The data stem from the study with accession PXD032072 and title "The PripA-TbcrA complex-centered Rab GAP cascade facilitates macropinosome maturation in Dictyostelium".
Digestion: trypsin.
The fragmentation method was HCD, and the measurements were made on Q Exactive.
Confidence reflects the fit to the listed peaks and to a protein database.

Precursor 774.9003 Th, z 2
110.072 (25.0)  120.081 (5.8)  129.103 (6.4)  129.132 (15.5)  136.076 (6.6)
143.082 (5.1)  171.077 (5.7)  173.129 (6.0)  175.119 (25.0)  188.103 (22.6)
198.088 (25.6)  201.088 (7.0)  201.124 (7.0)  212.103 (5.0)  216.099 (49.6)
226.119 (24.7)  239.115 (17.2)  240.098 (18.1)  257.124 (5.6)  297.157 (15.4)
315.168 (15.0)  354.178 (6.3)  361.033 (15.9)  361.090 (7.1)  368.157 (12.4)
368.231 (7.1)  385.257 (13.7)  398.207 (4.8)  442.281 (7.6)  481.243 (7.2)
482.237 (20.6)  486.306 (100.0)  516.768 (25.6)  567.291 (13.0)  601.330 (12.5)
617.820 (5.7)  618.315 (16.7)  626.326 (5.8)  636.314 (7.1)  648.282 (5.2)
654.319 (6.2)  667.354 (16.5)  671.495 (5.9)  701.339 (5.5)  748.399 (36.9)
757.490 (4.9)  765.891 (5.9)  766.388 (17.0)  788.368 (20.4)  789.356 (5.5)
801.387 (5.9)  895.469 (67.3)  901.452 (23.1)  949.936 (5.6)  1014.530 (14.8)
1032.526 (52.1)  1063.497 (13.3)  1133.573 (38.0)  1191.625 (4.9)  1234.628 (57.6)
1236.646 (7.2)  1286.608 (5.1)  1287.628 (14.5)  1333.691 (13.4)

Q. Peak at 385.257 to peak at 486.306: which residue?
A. The interval measures 101.049 and matches threonine (T), residue mass 101.048.

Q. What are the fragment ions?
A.
175.119  y1
385.257  y3
486.306  y4
601.330  y5
748.399  y6
895.469  y7
1032.526  y8
516.768  y8^2+
1133.573  y9
567.291  y9^2+
1234.628  y10
617.820  y10^2+
1333.691  y11
667.354  y11^2+
216.099  b2
315.168  b3
654.319  b6
801.387  b7
1063.497  b9
368.231  y3-NH3
1014.530  y8-H2O
198.088  b2-H2O
297.157  b3-H2O
398.207  b4-H2O
636.314  b6-H2O
188.103  a2
626.326  a6
765.891  precursor-H2O^2+
766.388  precursor-NH3^2+
173.129  internal TV-CO
201.124  internal TV
239.115  internal TH
110.072  imm H
120.081  imm F

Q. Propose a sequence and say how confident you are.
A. NTVTTHFFDTPIR
Confidence: very strong, 99%

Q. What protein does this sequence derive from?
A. Galactose-binding domain-containing protein (DD7-1, Q58A40), residues 116 to 128.

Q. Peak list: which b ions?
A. b2, b3, b6, b7 and b9.